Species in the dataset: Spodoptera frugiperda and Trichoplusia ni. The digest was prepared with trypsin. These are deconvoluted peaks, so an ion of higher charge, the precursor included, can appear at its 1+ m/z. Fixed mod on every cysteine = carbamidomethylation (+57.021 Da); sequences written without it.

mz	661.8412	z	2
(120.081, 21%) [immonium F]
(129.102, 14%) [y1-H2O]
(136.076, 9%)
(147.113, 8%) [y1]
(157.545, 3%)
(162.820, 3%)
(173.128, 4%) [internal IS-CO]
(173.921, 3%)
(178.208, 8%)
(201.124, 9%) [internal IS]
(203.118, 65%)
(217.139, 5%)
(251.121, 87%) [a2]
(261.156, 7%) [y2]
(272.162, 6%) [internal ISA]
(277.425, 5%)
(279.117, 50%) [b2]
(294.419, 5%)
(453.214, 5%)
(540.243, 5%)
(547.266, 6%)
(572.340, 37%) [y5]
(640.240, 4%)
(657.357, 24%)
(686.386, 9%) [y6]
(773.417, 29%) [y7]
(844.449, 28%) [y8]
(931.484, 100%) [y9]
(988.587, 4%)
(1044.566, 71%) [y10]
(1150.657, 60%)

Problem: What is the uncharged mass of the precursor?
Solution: Multiplying (m/z − 1.00728) by 2 gives a neutral mass of 1321.668 Da.

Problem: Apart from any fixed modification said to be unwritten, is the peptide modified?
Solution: Nope.

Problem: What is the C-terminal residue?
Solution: Lysine [K].

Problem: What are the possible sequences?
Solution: {"FMISASNPTLNK": 0.99}

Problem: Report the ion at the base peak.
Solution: The peak at m/z 931.484 comes from y9, that is, the last 9 residues (SASNPTLNK), charge 1+.

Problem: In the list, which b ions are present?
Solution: b2.

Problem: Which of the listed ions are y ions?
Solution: y1, y2, y5, y6, y7, y8, y9 and y10.